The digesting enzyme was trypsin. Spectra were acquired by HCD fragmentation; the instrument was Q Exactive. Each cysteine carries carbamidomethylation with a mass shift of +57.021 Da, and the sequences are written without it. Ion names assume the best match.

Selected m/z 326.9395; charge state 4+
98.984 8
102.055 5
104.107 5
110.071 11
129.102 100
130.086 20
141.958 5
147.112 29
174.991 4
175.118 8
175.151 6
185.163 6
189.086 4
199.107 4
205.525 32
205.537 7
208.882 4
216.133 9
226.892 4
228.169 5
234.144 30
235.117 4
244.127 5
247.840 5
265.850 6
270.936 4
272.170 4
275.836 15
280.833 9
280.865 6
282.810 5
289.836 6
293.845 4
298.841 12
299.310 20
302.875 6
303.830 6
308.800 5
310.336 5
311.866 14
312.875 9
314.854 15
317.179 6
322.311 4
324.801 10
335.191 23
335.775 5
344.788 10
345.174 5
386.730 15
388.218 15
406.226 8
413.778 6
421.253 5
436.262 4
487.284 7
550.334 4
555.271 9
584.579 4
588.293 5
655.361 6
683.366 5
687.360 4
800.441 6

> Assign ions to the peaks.
y1 (147.112), y2 (234.144), y3 (335.191), y4 (406.226), b2 (228.169), b6 (687.360), b7 (800.441), y1-H2O (129.102), y1-NH3 (130.086), y2-H2O (216.133), y3-H2O (317.179), y4-H2O (388.218), y5-H2O (487.284), int(KES) (345.174), imm E (102.055)

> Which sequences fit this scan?
VKESDKLVATSK, 99%